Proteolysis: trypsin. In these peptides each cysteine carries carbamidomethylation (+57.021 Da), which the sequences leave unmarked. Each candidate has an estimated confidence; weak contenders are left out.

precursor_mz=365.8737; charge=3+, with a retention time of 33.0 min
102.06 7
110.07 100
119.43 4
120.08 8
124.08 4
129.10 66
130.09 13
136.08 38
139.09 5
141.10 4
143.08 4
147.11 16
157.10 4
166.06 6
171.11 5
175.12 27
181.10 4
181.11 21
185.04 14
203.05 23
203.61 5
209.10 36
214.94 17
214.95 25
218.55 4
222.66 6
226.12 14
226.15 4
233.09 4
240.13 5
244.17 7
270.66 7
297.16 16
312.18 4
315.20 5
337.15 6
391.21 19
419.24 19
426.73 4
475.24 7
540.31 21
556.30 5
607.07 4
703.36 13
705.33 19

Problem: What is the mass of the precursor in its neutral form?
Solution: Take the m/z, subtract 1.00728, multiply what remains by 3, and you get 1094.599 Da.

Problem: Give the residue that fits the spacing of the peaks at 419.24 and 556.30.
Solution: Difference 137.06, in line with histidine (H) (residue mass 137.06).

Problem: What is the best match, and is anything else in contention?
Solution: {"HAPLHPQAPK": "99%"}

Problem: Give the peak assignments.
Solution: 147.11 y1; 244.17 y2; 315.20 y3; 540.31 y5; 270.66 y5^2+; 209.10 b2; 419.24 b4; 556.30 b5; 391.21 b7^2+; 426.73 b8^2+; 129.10 y1-H2O; 130.09 y1-NH3; 226.15 y2-H2O; 181.11 a2; 226.12 internal PQ; 297.16 internal PQA; 110.07 imm. H